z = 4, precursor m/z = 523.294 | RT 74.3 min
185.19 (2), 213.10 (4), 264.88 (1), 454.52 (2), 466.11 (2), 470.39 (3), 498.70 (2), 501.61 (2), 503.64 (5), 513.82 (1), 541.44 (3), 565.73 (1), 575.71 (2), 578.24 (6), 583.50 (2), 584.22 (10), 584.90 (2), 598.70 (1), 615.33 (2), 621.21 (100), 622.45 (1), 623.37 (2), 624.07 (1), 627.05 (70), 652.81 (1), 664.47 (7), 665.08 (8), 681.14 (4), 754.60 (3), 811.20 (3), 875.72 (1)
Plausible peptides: {"VLQEIFDMEKNIELLKK": 0.99}
PTMs: none | Theoretical neutral mass: 2089.1493 Da | Explained intensity: 41% | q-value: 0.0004 | Measured neutral mass: 2089.147 Da | Order taken from the database: V1-L2, D7-K17
Peak identities: 185.19 a2, 213.10 b2, 470.39 b4, 503.64 y12³⁺, 584.22 y14³⁺, 627.05 y15³⁺, 681.14 y11²⁺, 754.60 y12²⁺, 811.20 y13²⁺

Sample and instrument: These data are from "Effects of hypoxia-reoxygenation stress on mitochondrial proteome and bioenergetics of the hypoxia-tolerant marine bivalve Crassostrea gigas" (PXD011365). This one is from Magallana gigas. The sample: material: gill mitochondria. Protease used: trypsin. Fragmentation was done with CID. Expect fragment mass errors of up to 0.5 m/z.